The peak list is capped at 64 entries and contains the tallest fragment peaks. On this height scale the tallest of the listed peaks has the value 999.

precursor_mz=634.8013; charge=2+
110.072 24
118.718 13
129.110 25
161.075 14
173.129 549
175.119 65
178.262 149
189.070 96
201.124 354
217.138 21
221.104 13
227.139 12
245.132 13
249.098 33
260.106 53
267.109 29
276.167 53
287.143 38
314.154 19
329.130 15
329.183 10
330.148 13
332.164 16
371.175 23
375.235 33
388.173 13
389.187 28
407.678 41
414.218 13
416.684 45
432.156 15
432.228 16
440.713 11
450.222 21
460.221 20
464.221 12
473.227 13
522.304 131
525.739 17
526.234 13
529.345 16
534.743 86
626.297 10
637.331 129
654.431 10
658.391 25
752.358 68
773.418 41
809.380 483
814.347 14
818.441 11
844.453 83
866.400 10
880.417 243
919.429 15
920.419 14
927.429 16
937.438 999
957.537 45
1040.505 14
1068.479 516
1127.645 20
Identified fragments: y1 +R (175.119), y2 +T (276.167), y3 +V (375.235), y4 +F (522.304), y5 +D (637.331), y6 +D (752.358), y7 +G (809.380), y8 +A (880.417), y8(2+) (440.713), y9 +G (937.438), y10 +M (1068.479), y10(2+) (534.743), b2 +SL (201.124), b3 +M (332.164), b4 +G (389.187), b5 +A (460.221), y9-H2O (919.429), y9-NH3 (920.419), y10-H2O(2+) (525.739), y10-NH3(2+) (526.234), b3-H2O (314.154), b4-H2O (371.175), a2 (173.129), a5 (432.228), int(MG-CO) (161.075), int(MG) (189.070), int(LM-CO) (217.138), int(LM) (245.132), int(MGA) (260.106)
Peptide matches:
  SLMGAGDDFVTR (prob. 0.99)
Modifications: none
Elemental formula: C53H85N15O19S
Mass error: +1.1 ppm
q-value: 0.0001
Protein: Acetyl-coenzyme A synthetase (acsA, Q2K2T1)
Residues: 363-374
Protein's organism: Rhizobium etli
Residues whose order the peaks leave open: S1-L2

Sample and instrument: The biological material was derived from Rhizobium etli CFN 42. Recorded for this sample: strain: CFN42; material: free-living cells; setting: free-living culture; time: 6 h growth; medium: minimal medium with ammonium chloride and succinate. Peptides were produced with trypsin as the protease. The peptide ions were fragmented by HCD; the mass spectrometer was LTQ.